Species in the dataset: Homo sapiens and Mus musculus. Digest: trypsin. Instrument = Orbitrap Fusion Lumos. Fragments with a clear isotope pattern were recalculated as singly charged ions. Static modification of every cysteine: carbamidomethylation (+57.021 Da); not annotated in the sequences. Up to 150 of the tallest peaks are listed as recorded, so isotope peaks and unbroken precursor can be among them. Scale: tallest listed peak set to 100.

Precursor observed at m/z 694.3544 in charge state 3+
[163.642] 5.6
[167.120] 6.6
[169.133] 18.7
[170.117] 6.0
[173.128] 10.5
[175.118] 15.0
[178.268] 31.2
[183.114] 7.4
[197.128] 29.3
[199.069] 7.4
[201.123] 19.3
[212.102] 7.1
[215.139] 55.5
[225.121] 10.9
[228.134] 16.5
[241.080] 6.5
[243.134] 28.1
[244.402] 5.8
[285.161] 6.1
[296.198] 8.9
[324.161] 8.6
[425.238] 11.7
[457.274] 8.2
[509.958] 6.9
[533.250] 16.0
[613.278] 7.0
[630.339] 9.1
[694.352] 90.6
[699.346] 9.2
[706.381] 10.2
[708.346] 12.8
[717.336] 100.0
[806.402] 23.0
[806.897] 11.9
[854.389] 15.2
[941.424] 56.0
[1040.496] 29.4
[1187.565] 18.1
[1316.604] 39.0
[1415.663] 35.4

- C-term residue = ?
  That is arginine (R).

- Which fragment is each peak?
  y_1+ (175.118), y_4+ (533.250), y_6+ (717.336), y_7+ (854.389), y_8+ (941.424), y_9+ (1040.496), y_10+ (1187.565), y_11+ (1316.604), y_12+ (1415.663), y_12++ (708.346), y_14++ (806.402), b_2+ (243.134), b_2-H2O+ (225.121), a_2+ (215.139), precursor+++ (694.352), internal PV-CO (169.133), internal PV (197.128), internal NP (212.102), internal LN (228.134), internal PVV (296.198), internal PVVE (425.238), y_14++ isotope (806.897)

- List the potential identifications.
  ELLNPVVEFVSHPSPTCR - 0.99

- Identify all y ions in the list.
  y1, y4, y6, y7, y8, y9, y10, y11, y12 and y14.

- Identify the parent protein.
  DNA-dependent protein kinase catalytic subunit (Prkdc, P97313, Mus musculus), residues 2449 to 2466.

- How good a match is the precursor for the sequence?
  We calculate m/z 694.3543, so the error is +0.1 ppm.